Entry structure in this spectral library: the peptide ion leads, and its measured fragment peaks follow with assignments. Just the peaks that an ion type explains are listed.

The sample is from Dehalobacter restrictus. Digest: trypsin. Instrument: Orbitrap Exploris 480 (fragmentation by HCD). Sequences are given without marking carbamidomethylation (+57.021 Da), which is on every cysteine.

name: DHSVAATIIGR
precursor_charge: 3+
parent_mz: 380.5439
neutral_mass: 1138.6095
peak_list:
- mz: 110.071
  intensity: 7
  label: "immonium H"
- mz: 112.087
  intensity: 4
  label: "immonium R-NH3"
- mz: 143.118
  intensity: 10
  label: "internal VA-CO"
- mz: 158.092
  intensity: 7
  label: "y1-NH3"
- mz: 159.113
  intensity: 4
  label: "internal SV-CO"
- mz: 171.113
  intensity: 4
  label: "internal VA"
- mz: 173.092
  intensity: 2
  label: "internal AT"
- mz: 173.116
  intensity: 3
  label: "y3(2+)"
- mz: 175.119
  intensity: 29
  label: "y1"
- mz: 187.108
  intensity: 2
  label: "internal SV"
- mz: 187.144
  intensity: 14
  label: "internal TI-CO"
- mz: 215.114
  intensity: 14
  label: "y2-NH3"
- mz: 215.139
  intensity: 4
  label: "internal TI"
- mz: 225.098
  intensity: 7
  label: "a2"
- mz: 232.141
  intensity: 40
  label: "y2"
- mz: 235.083
  intensity: 2
  label: "b2-H2O"
- mz: 253.093
  intensity: 27
  label: "b2"
- mz: 322.115
  intensity: 12
  label: "b3-H2O"
- mz: 328.198
  intensity: 6
  label: "y3-NH3"
- mz: 340.125
  intensity: 20
  label: "b3"
- mz: 345.224
  intensity: 100
  label: "y3"
- mz: 395.203
  intensity: 2
  label: "internal HSVA"
- mz: 411.198
  intensity: 2
  label: "a4"
- mz: 421.184
  intensity: 17
  label: "b4-H2O"
- mz: 439.193
  intensity: 16
  label: "b4"
- mz: 458.309
  intensity: 31
  label: "y4"
- mz: 482.237
  intensity: 2
  label: "a5"
- mz: 492.220
  intensity: 6
  label: "b5-H2O"
- mz: 510.230
  intensity: 33
  label: "b5"
- mz: 553.273
  intensity: 3
  label: "a6"
- mz: 559.356
  intensity: 13
  label: "y5"
- mz: 563.258
  intensity: 6
  label: "b6-H2O"
- mz: 581.268
  intensity: 20
  label: "b6"
- mz: 612.381
  intensity: 2
  label: "y6-H2O"
- mz: 630.394
  intensity: 2
  label: "y6"
- mz: 664.304
  intensity: 15
  label: "b7-H2O"
- mz: 682.314
  intensity: 7
  label: "b7"
- mz: 683.420
  intensity: 5
  label: "y7-H2O"
ID confidence: 99%

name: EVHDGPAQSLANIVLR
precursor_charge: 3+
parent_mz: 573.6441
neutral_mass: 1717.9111
peak_list:
- mz: 110.071
  intensity: 17
  label: "immonium H"
- mz: 157.133
  intensity: 7
  label: "internal LA-CO"
- mz: 175.119
  intensity: 35
  label: "y1"
- mz: 185.129
  intensity: 6
  label: "internal LA"
- mz: 186.087
  intensity: 22
  label: "internal AN"
- mz: 201.124
  intensity: 11
  label: "a2"
- mz: 271.176
  intensity: 6
  label: "y2-NH3"
- mz: 288.203
  intensity: 13
  label: "y2"
- mz: 299.172
  intensity: 8
  label: "internal LAN"
- mz: 318.143
  intensity: 6
  label: "b6(2+)"
- mz: 366.177
  intensity: 8
  label: "b3"
- mz: 387.272
  intensity: 26
  label: "y3"
- mz: 452.201
  intensity: 11
  label: "b9-H2O(2+)"
- mz: 461.207
  intensity: 5
  label: "b9(2+)"
- mz: 481.204
  intensity: 7
  label: "b4"
- mz: 500.356
  intensity: 19
  label: "y4"
- mz: 520.216
  intensity: 13
  label: "b5-H2O"
- mz: 538.226
  intensity: 14
  label: "b5"
- mz: 614.398
  intensity: 60
  label: "y5"
- mz: 617.267
  intensity: 6
  label: "b6-H2O"
- mz: 668.409
  intensity: 8
  label: "y6-NH3"
- mz: 678.320
  intensity: 7
  label: "a7"
- mz: 685.435
  intensity: 100
  label: "y6"
- mz: 688.305
  intensity: 14
  label: "b7-H2O"
- mz: 706.316
  intensity: 28
  label: "b7"
- mz: 798.519
  intensity: 21
  label: "y7"
- mz: 834.372
  intensity: 12
  label: "b8"
- mz: 885.551
  intensity: 42
  label: "y8"
- mz: 903.395
  intensity: 27
  label: "b9-H2O"
- mz: 921.406
  intensity: 18
  label: "b9"
ID confidence: 99%

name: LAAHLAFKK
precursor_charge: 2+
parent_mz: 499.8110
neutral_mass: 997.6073
peak_list:
- mz: 110.071
  intensity: 100
  label: "immonium H"
- mz: 120.081
  intensity: 8
  label: "immonium F"
- mz: 129.102
  intensity: 100
  label: "y1-H2O"
- mz: 130.086
  intensity: 41
  label: "y1-NH3"
- mz: 147.113
  intensity: 61
  label: "y1"
- mz: 157.133
  intensity: 33
  label: "a2"
- mz: 181.108
  intensity: 9
  label: "internal AH-CO"
- mz: 185.128
  intensity: 40
  label: "b2"
- mz: 209.103
  intensity: 20
  label: "internal AH"
- mz: 223.155
  intensity: 5
  label: "internal HL-CO"
- mz: 251.151
  intensity: 12
  label: "internal HL"
- mz: 256.166
  intensity: 5
  label: "b3"
- mz: 257.198
  intensity: 5
  label: "y2-H2O"
- mz: 275.208
  intensity: 14
  label: "y2"
- mz: 276.171
  intensity: 12
  label: "internal FK"
- mz: 280.141
  intensity: 10
  label: "internal AAH"
- mz: 322.187
  intensity: 17
  label: "internal AHL"
- mz: 365.230
  intensity: 16
  label: "a4"
- mz: 372.232
  intensity: 28
  label: "y6(2+)"
- mz: 393.225
  intensity: 41
  label: "b4"
- mz: 407.750
  intensity: 27
  label: "y7(2+)"
- mz: 422.276
  intensity: 10
  label: "y3"
- mz: 443.269
  intensity: 30
  label: "y8(2+)"
- mz: 469.256
  intensity: 8
  label: "internal HLAF"
- mz: 478.313
  intensity: 12
  label: "a5"
- mz: 493.313
  intensity: 26
  label: "y4"
- mz: 506.309
  intensity: 21
  label: "b5"
- mz: 549.352
  intensity: 5
  label: "a6"
- mz: 577.346
  intensity: 24
  label: "b6"
- mz: 606.397
  intensity: 38
  label: "y5"
- mz: 696.418
  intensity: 5
  label: "a7"
- mz: 724.413
  intensity: 12
  label: "b7"
- mz: 743.456
  intensity: 23
  label: "y6"
- mz: 814.493
  intensity: 30
  label: "y7"
- mz: 885.530
  intensity: 17
  label: "y8"
ID confidence: 99%

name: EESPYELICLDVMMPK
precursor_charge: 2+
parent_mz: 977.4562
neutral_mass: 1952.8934
peak_list:
- mz: 129.102
  intensity: 22
  label: "y1-H2O"
- mz: 136.076
  intensity: 44
  label: "immonium Y"
- mz: 147.113
  intensity: 26
  label: "y1"
- mz: 157.097
  intensity: 16
  label: "internal SP-CO"
- mz: 185.092
  intensity: 16
  label: "internal SP"
- mz: 226.155
  intensity: 16
  label: "y2-H2O"
- mz: 231.098
  intensity: 23
  label: "a2"
- mz: 233.129
  intensity: 55
  label: "internal PY-CO"
- mz: 241.083
  intensity: 16
  label: "b2-H2O"
- mz: 243.135
  intensity: 11
  label: "internal EL"
- mz: 244.166
  intensity: 100
  label: "y2"
- mz: 259.093
  intensity: 18
  label: "b2"
- mz: 261.124
  intensity: 43
  label: "internal PY"
- mz: 293.113
  intensity: 15
  label: "internal YE"
- mz: 328.113
  intensity: 17
  label: "b3-H2O"
- mz: 348.156
  intensity: 13
  label: "internal SPY"
- mz: 375.206
  intensity: 39
  label: "y3"
- mz: 389.149
  intensity: 17
  label: "internal CLD"
- mz: 390.166
  intensity: 90
  label: "internal PYE"
- mz: 425.168
  intensity: 14
  label: "b4-H2O"
- mz: 477.198
  intensity: 27
  label: "internal ESPY"
- mz: 488.217
  intensity: 16
  label: "internal CLDV"
- mz: 503.250
  intensity: 47
  label: "internal PYEL"
- mz: 506.246
  intensity: 23
  label: "y4"
- mz: 588.226
  intensity: 12
  label: "b5-H2O"
- mz: 605.314
  intensity: 25
  label: "y5"
- mz: 616.337
  intensity: 12
  label: "internal PYELI"
- mz: 717.269
  intensity: 18
  label: "b6-H2O"
- mz: 720.338
  intensity: 21
  label: "y6"
- mz: 830.355
  intensity: 11
  label: "b7-H2O"
- mz: 833.425
  intensity: 17
  label: "y7"
- mz: 848.371
  intensity: 11
  label: "b7"
- mz: 993.456
  intensity: 80
  label: "y8"
- mz: 1106.540
  intensity: 75
  label: "y9"
- mz: 1219.624
  intensity: 47
  label: "y10"
- mz: 1348.666
  intensity: 35
  label: "y11"
- mz: 1511.733
  intensity: 12
  label: "y12"
- mz: 1608.787
  intensity: 11
  label: "y13"
ID confidence: 99%

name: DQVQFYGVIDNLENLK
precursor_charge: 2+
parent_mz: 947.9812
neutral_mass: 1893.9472
peak_list:
- mz: 120.081
  intensity: 5
  label: "immonium F"
- mz: 129.102
  intensity: 4
  label: "y1-H2O"
- mz: 130.086
  intensity: 3
  label: "y1-NH3"
- mz: 136.076
  intensity: 8
  label: "immonium Y"
- mz: 147.113
  intensity: 6
  label: "y1"
- mz: 200.139
  intensity: 3
  label: "internal QV-CO"
- mz: 216.098
  intensity: 4
  label: "a2"
- mz: 226.082
  intensity: 6
  label: "b2-H2O"
- mz: 227.067
  intensity: 9
  label: "b2-NH3"
- mz: 228.135
  intensity: 19
  label: "internal QV"
- mz: 244.093
  intensity: 100
  label: "b2"
- mz: 248.140
  intensity: 4
  label: "internal QF-CO"
- mz: 260.197
  intensity: 4
  label: "y2"
- mz: 276.135
  intensity: 5
  label: "internal QF"
- mz: 325.151
  intensity: 4
  label: "b3-H2O"
- mz: 326.134
  intensity: 3
  label: "b3-NH3"
- mz: 339.166
  intensity: 4
  label: "internal NLE-H2O"
- mz: 343.161
  intensity: 31
  label: "b3"
- mz: 357.176
  intensity: 3
  label: "internal NLE"
- mz: 357.214
  intensity: 3
  label: "y3-NH3"
- mz: 374.240
  intensity: 11
  label: "y3"
- mz: 375.202
  intensity: 5
  label: "internal VQF"
- mz: 439.196
  intensity: 3
  label: "internal QFY"
- mz: 454.192
  intensity: 5
  label: "b4-NH3"
- mz: 471.220
  intensity: 13
  label: "b4"
- mz: 485.275
  intensity: 3
  label: "y4-H2O"
- mz: 503.283
  intensity: 11
  label: "y4"
- mz: 601.261
  intensity: 3
  label: "b5-NH3"
- mz: 616.367
  intensity: 6
  label: "y5"
- mz: 618.288
  intensity: 10
  label: "b5"
- mz: 730.409
  intensity: 17
  label: "y6"
- mz: 767.897
  intensity: 3
  label: "y13-H2O(2+)"
- mz: 768.399
  intensity: 4
  label: "y13-H2O(2+) M+1"
- mz: 828.410
  intensity: 3
  label: "y7-NH3"
- mz: 845.436
  intensity: 19
  label: "y7"
- mz: 958.520
  intensity: 25
  label: "y8"
- mz: 1057.588
  intensity: 7
  label: "y9"
- mz: 1097.590
  intensity: 3
  label: "y10-NH3"
- mz: 1114.611
  intensity: 40
  label: "y10"
- mz: 1260.656
  intensity: 3
  label: "y11-NH3"
- mz: 1277.673
  intensity: 30
  label: "y11"
- mz: 1424.744
  intensity: 18
  label: "y12"
- mz: 1535.777
  intensity: 7
  label: "y13-NH3"
- mz: 1552.799
  intensity: 6
  label: "y13"
ID confidence: 99%

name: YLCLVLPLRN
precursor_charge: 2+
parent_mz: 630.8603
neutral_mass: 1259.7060
peak_list:
- mz: 133.043
  intensity: 48
  label: "immonium C(cam)"
- mz: 136.076
  intensity: 90
  label: "immonium Y"
- mz: 211.144
  intensity: 4
  label: "internal LP"
- mz: 213.160
  intensity: 3
  label: "internal LV"
- mz: 246.127
  intensity: 35
  label: "internal LC-CO"
- mz: 249.160
  intensity: 79
  label: "a2"
- mz: 274.122
  intensity: 37
  label: "internal LC"
- mz: 277.155
  intensity: 29
  label: "b2"
- mz: 367.244
  intensity: 6
  label: "internal PLR"
- mz: 373.190
  intensity: 25
  label: "internal CLV"
- mz: 387.206
  intensity: 6
  label: "internal LCL"
- mz: 409.191
  intensity: 3
  label: "a3"
- mz: 437.185
  intensity: 49
  label: "b3"
- mz: 480.328
  intensity: 3
  label: "internal LPLR"
- mz: 482.272
  intensity: 27
  label: "y4-NH3"
- mz: 486.275
  intensity: 7
  label: "internal LCLV"
- mz: 499.298
  intensity: 85
  label: "y4"
- mz: 550.269
  intensity: 8
  label: "b4"
- mz: 595.355
  intensity: 14
  label: "y5-NH3"
- mz: 612.382
  intensity: 87
  label: "y5"
- mz: 621.342
  intensity: 3
  label: "a5"
- mz: 649.339
  intensity: 3
  label: "b5"
- mz: 694.424
  intensity: 10
  label: "y6-NH3"
- mz: 711.450
  intensity: 100
  label: "y6"
- mz: 807.509
  intensity: 8
  label: "y7-NH3"
- mz: 824.534
  intensity: 62
  label: "y7"
- mz: 967.539
  intensity: 13
  label: "y8-NH3"
- mz: 984.565
  intensity: 80
  label: "y8"
- mz: 1097.653
  intensity: 5
  label: "y9"
ID confidence: 99%